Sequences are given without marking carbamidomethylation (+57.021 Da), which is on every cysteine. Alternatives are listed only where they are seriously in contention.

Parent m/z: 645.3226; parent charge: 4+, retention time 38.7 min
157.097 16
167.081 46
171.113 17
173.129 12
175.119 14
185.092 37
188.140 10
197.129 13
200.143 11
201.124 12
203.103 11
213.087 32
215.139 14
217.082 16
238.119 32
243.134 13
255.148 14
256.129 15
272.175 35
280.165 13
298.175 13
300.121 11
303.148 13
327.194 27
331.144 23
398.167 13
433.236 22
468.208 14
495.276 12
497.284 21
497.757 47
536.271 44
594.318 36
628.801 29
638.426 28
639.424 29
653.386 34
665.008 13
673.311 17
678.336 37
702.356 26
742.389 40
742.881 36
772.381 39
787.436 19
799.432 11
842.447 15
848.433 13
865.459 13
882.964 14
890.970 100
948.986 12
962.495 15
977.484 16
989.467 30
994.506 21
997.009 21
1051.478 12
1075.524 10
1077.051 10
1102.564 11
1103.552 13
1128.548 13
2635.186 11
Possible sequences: {"LGCPSAPDPSIKVFDEPDRPQPR": 0.99}
Molecular formula: C112H176N32O36S
Intensity explained: 63%
Bonds covered: 14 of 22
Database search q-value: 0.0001
From protein: Aspartate-semialdehyde dehydrogenase (MMYC01_207305, A0A175VYF7)
Position in protein: 231-253
Observed mass: 2577.261 Da
Residues whose order the peaks leave open: L1-G2, P4-A6, P7-D8, S10-I11, F14-D15, P17-D18, P20-Q21
Identified fragments:
| m/z | ion |
|---|---|
| 175.119 | y1+ |
| 272.175 | y2+ |
| 497.284 | y4+ |
| 653.386 | y5+ |
| 327.194 | y5++ |
| 865.459 | y7+ |
| 433.236 | y7++ |
| 994.506 | y8+ |
| 497.757 | y8++ |
| 628.801 | y10++ |
| 678.336 | y11++ |
| 742.389 | y12++ |
| 842.447 | y14++ |
| 890.970 | y15++ |
| 594.318 | y15+++ |
| 997.009 | y17++ |
| 665.008 | y17+++ |
| 171.113 | b2+ |
| 331.144 | b3+ |
| 255.148 | y2-NH3+ |
| 848.433 | y7-NH3+ |
| 977.484 | y8-NH3+ |
| 303.148 | a3+ |
| 157.097 | PS-CO internal |
| 167.081 | PS-H2O internal |
| 173.129 | SI-CO internal |
| 185.092 | PS internal |
| 201.124 | SI internal |
| 213.087 | PD internal |
| 238.119 | PSA-H2O internal |
| 256.129 | PSA internal |
| 280.165 | PSI-H2O internal |
| 298.175 | PSI internal |
| 300.121 | DPS internal |
| 468.208 | PSAPD internal |

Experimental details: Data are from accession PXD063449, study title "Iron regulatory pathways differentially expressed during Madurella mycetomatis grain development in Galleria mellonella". The biological material was derived from Madurella mycetomatis. Conditions of this sample: strain: MM55; material: mycelia; treatment: iron limitation; time: 7 days; medium: iron-deplete yeast nitrogen base with glucose and glutamine, pH 6.5; extract: SDS lysate, FASP tryptic digest. The protease here was trypsin. Instrument: Q Exactive, HCD.